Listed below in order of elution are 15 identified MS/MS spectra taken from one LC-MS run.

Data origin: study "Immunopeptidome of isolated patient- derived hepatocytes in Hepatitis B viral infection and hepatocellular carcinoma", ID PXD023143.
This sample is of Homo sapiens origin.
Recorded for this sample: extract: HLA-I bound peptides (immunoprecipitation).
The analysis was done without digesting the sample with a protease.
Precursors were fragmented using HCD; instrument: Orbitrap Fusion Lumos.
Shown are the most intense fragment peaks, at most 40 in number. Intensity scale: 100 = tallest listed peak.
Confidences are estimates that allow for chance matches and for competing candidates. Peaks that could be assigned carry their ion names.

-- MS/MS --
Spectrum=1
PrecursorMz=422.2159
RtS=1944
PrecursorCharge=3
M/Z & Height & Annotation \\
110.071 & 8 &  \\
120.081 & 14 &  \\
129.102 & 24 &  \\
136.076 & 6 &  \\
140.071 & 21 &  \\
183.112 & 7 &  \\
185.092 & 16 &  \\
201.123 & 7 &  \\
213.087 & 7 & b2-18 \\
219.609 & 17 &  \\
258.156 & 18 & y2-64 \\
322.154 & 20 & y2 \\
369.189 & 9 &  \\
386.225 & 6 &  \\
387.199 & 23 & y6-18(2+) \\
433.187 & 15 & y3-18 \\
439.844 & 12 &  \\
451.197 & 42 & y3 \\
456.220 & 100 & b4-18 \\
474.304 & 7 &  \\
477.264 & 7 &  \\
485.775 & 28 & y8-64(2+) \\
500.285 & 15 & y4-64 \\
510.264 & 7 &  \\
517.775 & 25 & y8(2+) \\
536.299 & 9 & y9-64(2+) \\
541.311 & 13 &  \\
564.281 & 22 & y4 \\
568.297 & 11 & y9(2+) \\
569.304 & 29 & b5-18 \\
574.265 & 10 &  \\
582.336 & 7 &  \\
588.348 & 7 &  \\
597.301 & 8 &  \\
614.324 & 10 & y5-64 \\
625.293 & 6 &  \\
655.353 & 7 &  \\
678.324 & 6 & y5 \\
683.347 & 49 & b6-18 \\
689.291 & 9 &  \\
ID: ETSRLNIERM[+15.9949]
Confidence: confident, 99%
Molecular formula: C50H89N17O19S | From protein: Cryptochrome-2 (CRY2, Q49AN0)

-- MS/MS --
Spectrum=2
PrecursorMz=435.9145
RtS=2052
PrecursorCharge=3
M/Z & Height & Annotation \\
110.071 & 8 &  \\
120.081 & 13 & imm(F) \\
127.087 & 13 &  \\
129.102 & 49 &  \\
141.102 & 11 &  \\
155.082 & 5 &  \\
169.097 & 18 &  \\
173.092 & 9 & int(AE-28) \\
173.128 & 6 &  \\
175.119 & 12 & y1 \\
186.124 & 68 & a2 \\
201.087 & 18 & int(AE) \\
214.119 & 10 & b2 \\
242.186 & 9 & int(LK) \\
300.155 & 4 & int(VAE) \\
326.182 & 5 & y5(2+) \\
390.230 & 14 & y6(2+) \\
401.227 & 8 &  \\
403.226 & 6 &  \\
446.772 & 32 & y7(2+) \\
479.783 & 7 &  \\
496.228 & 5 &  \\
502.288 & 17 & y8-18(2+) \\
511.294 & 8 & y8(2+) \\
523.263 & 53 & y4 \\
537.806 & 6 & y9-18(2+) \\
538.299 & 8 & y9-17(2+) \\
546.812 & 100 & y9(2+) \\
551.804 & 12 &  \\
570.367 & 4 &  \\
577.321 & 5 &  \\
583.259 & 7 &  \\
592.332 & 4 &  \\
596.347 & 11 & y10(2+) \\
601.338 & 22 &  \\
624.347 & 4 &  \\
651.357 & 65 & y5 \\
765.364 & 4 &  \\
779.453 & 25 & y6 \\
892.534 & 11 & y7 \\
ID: NVAELKKSFNR
Confidence: confident, 99%
Molecular formula: C57H96N18O17 | From protein: Glycogen phosphorylase, liver form (PYGL, P06737)

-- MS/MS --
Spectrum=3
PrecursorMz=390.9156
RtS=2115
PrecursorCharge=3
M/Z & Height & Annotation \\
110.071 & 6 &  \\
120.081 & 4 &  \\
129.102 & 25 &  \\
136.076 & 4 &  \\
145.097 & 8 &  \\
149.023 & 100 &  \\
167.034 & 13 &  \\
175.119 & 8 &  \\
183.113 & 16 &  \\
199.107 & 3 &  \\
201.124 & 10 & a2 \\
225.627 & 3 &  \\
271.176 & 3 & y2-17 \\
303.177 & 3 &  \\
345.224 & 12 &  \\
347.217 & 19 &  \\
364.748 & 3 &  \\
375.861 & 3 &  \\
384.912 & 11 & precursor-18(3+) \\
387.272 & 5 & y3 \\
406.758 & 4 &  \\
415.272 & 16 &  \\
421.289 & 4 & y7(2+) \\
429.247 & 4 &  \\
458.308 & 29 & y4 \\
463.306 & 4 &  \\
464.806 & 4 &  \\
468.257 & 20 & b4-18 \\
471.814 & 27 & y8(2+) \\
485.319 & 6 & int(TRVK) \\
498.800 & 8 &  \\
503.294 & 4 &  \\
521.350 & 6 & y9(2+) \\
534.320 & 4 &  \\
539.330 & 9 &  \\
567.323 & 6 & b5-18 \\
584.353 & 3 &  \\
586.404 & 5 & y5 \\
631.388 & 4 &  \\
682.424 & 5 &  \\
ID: EVTRVKAVRI
Confidence: confident, 99%
Molecular formula: C51H95N17O14 | From protein: Thioredoxin-interacting protein (TXNIP, Q9H3M7)

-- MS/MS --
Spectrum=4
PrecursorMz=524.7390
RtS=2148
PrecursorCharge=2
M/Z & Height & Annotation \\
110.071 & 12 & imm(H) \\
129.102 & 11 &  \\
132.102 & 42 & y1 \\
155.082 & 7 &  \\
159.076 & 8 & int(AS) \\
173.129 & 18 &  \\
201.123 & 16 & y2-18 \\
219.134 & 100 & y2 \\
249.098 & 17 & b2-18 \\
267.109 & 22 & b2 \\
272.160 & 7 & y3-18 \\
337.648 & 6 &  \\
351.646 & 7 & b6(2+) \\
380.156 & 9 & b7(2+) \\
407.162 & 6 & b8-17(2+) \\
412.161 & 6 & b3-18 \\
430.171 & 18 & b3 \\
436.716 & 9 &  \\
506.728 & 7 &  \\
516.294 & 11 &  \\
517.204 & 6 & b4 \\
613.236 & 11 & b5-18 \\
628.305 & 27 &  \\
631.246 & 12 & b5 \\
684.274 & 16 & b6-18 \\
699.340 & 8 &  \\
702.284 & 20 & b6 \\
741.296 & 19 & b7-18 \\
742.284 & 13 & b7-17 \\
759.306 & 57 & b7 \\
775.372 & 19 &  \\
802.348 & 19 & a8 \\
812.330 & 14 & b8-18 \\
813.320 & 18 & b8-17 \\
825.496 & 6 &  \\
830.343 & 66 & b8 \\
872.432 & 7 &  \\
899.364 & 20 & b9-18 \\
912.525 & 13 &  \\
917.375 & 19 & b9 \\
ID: EHYSNAGASL
Confidence: confident, 99%
Molecular formula: C44H65N13O17 | From protein: Aldehyde oxidase (AOX1, Q06278)

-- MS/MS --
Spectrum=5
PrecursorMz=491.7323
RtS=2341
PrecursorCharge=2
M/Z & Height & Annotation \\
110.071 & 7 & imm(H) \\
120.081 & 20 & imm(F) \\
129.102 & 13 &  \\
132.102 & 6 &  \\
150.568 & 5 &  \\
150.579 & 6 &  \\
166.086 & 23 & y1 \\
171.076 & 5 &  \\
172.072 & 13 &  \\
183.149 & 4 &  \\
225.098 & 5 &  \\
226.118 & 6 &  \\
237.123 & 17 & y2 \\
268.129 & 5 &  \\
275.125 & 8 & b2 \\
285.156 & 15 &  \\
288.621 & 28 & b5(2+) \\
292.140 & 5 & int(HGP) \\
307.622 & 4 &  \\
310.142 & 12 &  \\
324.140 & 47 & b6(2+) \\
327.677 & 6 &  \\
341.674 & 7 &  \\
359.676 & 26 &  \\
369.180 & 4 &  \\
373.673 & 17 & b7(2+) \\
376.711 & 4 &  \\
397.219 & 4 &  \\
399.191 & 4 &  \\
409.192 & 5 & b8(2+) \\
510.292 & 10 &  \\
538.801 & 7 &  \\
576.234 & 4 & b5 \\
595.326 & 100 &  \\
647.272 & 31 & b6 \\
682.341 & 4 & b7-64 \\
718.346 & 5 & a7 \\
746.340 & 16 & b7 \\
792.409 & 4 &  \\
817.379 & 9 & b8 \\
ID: HHGPM[+15.9949]AVAF
Confidence: confident, 99%
Molecular formula: C44H63N13O11S | From protein: Dipeptidyl peptidase 1 (CTSC, P53634)

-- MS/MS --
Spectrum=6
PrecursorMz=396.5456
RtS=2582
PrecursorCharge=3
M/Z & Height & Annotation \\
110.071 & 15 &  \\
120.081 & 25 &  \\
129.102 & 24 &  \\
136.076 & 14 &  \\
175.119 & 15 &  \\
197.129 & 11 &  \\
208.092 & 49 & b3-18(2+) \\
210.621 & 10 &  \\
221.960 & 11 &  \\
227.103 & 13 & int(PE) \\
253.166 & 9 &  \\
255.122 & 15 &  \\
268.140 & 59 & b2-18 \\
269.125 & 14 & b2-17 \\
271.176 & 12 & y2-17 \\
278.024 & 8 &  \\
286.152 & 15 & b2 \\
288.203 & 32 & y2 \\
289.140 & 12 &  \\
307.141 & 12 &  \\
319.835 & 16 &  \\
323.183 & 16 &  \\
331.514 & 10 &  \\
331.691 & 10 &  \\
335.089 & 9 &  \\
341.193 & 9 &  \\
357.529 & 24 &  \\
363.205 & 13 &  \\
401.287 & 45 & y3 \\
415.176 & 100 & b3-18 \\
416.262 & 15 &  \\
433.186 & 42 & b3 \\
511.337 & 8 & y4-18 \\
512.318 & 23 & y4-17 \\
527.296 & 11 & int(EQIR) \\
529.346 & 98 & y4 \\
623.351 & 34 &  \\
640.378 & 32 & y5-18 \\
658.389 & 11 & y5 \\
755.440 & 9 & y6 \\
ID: ERM[+15.9949]PEQIRL
Confidence: confident, 99%
Molecular formula: C49H86N16O16S | From protein: CCR4-NOT transcription complex subunit 1 (CNOT1, A5YKK6)

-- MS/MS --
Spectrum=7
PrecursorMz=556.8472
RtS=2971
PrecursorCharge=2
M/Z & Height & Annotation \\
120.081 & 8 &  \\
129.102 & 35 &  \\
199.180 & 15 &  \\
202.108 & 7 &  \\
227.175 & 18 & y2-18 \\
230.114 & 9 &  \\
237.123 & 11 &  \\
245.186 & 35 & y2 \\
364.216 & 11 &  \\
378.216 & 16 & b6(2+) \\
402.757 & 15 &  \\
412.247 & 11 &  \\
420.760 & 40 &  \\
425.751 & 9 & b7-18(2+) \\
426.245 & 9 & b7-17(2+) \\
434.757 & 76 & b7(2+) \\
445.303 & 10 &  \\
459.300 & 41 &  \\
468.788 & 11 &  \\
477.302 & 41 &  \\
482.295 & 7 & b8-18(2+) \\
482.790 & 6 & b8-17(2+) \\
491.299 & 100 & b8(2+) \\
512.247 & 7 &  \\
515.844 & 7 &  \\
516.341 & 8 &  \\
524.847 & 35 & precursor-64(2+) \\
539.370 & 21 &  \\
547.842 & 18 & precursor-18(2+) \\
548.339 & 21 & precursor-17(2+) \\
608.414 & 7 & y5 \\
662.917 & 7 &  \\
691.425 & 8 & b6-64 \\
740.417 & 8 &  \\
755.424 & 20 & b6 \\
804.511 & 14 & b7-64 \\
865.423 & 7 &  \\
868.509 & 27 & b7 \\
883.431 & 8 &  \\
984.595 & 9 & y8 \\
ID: KTM[+15.9949]KHLLLL
Confidence: confident, 99%
Molecular formula: C51H93N13O12S | From protein: Fibrinogen beta chain (FGB, P02675)

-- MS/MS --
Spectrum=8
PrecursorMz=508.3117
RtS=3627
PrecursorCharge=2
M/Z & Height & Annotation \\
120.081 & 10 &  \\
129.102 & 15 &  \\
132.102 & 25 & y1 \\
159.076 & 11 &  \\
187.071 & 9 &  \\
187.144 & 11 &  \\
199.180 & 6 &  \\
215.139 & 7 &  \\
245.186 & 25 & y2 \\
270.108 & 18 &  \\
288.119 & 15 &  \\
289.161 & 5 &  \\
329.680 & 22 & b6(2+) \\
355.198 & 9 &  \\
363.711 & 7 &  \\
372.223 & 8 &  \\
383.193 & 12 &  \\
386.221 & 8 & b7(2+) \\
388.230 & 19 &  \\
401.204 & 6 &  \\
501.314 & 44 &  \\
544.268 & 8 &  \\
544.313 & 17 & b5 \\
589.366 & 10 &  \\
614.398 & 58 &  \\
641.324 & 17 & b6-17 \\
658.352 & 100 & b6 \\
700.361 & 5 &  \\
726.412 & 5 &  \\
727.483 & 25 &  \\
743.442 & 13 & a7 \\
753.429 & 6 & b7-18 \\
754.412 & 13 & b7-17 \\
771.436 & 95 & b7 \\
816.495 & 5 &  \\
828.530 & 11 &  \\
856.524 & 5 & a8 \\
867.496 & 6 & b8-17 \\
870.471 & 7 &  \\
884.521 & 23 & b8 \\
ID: KVSTQNLLL
Confidence: probable, 95%
Molecular formula: C45H82N12O14 | From protein: Apolipoprotein L1 (APOL1, O14791)

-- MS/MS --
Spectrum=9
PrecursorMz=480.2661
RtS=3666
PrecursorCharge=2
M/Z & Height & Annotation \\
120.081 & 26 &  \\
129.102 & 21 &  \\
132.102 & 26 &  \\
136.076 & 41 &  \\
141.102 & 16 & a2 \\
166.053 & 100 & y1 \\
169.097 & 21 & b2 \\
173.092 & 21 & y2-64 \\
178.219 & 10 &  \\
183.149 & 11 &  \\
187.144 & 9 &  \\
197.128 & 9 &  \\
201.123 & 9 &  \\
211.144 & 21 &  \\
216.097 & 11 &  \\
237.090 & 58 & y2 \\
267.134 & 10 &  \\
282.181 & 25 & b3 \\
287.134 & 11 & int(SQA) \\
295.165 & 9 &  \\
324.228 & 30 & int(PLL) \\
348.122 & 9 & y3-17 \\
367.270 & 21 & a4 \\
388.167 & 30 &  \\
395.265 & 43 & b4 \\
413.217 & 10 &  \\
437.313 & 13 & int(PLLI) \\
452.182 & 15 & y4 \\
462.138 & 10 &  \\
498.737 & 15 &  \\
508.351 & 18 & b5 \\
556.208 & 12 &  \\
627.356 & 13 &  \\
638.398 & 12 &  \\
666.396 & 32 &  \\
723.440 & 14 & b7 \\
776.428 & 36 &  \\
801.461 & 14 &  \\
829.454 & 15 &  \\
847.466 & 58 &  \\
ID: APLLISQAM[+15.9949]
Confidence: confident, 99%
Molecular formula: C42H74N10O13S | From protein: GPI-anchor transamidase component GPAA1 (GPAA1, O43292)

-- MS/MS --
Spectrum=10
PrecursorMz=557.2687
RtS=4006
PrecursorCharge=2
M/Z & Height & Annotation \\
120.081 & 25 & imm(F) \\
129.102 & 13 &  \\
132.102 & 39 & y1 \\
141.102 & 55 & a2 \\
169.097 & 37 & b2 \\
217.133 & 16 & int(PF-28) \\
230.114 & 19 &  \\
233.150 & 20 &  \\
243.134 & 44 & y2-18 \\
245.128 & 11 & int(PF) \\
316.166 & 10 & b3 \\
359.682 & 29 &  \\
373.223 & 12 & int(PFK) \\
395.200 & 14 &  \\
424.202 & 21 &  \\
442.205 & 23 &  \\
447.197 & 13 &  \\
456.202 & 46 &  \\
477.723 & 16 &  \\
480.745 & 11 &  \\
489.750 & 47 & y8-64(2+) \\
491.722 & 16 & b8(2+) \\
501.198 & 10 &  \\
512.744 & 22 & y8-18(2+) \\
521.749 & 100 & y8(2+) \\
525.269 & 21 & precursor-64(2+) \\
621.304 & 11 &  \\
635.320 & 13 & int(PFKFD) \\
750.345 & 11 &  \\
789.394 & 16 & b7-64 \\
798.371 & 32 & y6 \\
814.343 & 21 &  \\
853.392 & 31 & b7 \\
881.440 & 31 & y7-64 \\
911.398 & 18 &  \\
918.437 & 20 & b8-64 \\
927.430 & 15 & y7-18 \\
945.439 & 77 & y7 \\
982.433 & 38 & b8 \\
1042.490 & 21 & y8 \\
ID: APFKFDM[+15.9949]EL
Confidence: confident, 99%
Molecular formula: C52H76N10O15S | From protein: Mitogen-activated protein kinase 1 (MAPK1, P28482)

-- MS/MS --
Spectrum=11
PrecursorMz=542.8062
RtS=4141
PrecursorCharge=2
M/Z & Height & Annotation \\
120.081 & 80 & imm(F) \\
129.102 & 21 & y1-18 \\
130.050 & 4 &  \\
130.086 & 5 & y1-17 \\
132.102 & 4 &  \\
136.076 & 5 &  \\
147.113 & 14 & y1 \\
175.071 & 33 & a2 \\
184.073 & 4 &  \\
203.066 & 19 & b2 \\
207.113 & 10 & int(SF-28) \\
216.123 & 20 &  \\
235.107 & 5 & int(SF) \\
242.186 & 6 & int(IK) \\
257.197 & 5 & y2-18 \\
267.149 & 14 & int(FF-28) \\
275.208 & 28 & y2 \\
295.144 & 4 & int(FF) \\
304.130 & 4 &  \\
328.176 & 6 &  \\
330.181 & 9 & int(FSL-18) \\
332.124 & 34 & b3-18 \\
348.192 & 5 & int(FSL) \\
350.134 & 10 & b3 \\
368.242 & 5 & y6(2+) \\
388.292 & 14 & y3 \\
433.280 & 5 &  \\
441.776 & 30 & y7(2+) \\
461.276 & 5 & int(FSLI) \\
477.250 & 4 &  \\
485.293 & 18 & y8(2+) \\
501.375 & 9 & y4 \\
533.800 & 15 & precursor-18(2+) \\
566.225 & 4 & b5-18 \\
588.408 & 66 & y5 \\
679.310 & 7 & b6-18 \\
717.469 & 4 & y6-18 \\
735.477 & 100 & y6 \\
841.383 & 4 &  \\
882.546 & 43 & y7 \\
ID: DSFFSLIKK
Confidence: confident, 99%
Molecular formula: C52H81N11O14 | From protein: Carbamoyl-phosphate synthase [ammonia], mitochondrial (CPS1, P31327)

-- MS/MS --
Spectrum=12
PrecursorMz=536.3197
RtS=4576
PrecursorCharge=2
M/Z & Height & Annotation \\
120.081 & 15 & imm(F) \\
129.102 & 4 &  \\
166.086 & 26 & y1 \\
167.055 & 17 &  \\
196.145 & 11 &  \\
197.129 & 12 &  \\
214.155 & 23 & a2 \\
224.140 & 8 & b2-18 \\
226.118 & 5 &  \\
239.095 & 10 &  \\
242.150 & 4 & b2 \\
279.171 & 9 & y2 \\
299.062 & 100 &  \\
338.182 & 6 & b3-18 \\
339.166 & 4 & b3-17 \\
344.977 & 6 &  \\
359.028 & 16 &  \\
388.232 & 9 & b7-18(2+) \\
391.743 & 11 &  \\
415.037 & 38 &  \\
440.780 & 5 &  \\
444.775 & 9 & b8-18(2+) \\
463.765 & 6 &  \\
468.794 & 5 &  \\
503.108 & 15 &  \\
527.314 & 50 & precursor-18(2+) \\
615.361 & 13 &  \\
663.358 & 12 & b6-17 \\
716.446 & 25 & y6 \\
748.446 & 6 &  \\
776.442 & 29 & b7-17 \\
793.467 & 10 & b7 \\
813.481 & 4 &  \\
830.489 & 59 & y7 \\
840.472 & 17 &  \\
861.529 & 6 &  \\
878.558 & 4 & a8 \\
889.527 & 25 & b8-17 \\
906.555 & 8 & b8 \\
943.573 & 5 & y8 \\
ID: QINPRALLF
Confidence: confident, 99%
Molecular formula: C50H82N14O12 | From protein: WD repeat-containing protein 7 (WDR7, Q9Y4E6)

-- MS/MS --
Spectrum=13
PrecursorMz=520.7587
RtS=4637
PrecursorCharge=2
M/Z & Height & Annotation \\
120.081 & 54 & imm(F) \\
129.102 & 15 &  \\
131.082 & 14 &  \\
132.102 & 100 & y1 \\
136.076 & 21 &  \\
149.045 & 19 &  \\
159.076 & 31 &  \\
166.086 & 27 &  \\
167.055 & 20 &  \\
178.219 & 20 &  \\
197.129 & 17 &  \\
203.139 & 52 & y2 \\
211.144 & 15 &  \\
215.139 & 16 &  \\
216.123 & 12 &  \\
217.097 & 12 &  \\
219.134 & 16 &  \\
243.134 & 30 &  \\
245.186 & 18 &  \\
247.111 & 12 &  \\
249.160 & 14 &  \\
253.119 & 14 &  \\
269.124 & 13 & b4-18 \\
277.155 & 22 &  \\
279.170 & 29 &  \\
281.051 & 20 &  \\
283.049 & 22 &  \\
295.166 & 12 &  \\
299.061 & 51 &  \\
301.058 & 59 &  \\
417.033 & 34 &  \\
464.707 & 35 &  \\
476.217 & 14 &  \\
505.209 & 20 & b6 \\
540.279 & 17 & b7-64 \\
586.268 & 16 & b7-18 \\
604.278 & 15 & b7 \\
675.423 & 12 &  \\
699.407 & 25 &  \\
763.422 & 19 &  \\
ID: GASAAM[+15.9949]VFSAL
Confidence: probable, 90%
Molecular formula: C45H73N11O15S | From protein: V-type proton ATPase 16 kDa proteolipid subunit c (ATP6V0C, P27449)

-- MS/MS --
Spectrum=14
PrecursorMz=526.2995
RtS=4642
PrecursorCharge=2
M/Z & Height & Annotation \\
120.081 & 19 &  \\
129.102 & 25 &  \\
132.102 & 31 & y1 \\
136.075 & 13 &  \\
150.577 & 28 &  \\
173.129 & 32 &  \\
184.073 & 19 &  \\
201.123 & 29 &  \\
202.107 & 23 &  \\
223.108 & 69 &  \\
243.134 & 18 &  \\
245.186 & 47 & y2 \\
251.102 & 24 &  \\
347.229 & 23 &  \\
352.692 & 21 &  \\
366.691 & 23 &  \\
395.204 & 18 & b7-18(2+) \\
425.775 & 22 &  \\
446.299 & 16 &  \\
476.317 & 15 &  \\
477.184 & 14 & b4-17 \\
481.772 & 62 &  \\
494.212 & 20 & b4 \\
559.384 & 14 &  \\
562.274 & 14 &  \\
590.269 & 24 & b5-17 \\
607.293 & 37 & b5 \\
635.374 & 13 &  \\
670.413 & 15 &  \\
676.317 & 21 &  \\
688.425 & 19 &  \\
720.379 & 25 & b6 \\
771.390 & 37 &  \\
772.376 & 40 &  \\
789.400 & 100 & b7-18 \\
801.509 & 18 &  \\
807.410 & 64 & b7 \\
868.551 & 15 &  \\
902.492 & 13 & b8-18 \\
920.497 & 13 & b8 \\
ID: QHNNLLSIL
Confidence: confident, 99%
Molecular formula: C46H78N14O14 | From protein: Protein phosphatase 3 catalytic subunit alpha (PPP3CA, Q08209)

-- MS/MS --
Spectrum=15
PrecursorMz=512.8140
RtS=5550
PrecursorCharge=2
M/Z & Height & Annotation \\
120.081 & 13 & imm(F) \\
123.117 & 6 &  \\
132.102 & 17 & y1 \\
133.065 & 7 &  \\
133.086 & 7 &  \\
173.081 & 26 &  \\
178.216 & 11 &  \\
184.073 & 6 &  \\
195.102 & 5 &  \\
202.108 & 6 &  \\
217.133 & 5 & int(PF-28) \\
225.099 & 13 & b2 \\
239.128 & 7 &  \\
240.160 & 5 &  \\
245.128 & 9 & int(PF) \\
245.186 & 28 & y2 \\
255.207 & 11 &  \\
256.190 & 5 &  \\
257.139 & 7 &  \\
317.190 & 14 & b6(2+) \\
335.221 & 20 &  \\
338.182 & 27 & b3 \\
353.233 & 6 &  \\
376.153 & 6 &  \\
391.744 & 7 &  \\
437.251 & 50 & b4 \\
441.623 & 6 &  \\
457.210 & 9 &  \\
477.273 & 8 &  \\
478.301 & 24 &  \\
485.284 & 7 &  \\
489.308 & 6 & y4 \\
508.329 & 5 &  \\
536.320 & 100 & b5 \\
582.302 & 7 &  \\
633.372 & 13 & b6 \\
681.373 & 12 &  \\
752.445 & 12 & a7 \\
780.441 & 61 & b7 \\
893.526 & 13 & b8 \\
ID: SHLVVPFLL
Confidence: confident, 99%
Molecular formula: C51H81N11O11 | From protein: Solute carrier organic anion transporter family member 2B1 (SLCO2B1, O94956)